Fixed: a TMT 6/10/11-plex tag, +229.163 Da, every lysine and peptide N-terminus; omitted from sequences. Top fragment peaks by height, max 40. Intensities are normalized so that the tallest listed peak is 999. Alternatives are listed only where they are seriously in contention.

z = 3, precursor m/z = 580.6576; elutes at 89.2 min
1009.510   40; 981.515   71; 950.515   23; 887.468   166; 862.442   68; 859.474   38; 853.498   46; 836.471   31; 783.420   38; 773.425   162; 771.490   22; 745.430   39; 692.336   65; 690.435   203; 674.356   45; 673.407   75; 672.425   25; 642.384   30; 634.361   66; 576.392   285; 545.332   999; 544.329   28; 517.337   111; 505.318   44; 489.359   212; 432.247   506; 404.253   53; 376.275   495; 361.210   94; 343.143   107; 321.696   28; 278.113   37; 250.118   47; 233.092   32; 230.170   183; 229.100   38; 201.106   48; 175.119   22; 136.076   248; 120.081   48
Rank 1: MAIPMNYNSLK
P(correct): 99%
Close rivals: nothing close
Bonds covered: 10 of 10; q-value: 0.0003; Order taken from the database: none
Labelled peaks: {"136.076": "Y immonium", "201.106": "PM-CO internal", "229.100": "PM internal", "230.170": "tag ion", "250.118": "NY-CO internal", "278.113": "NY internal", "343.143": "PMN internal", "361.210": "b1", "376.275": "y1", "404.253": "a2", "432.247": "b2", "489.359": "y2", "517.337": "a3", "545.332": "b3", "576.392": "y3", "642.384": "b4", "672.425": "y4-H2O", "673.407": "y4-NH3", "690.435": "y4", "745.430": "a5", "773.425": "b5", "836.471": "y5-NH3", "853.498": "y5", "859.474": "a6", "887.468": "b6", "950.515": "y6-NH3"}

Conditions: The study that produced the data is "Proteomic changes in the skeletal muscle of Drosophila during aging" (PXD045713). Organism(s): Drosophila melanogaster. Sample conditions: run type: fraction series; strain: w1118; material: thorax (skeletal muscle), male; mixed conditions: age 1 week and 8 weeks; fraction: 12. The digesting enzyme was trypsin. Peptides were fragmented with HCD and the spectra were recorded on Orbitrap Fusion.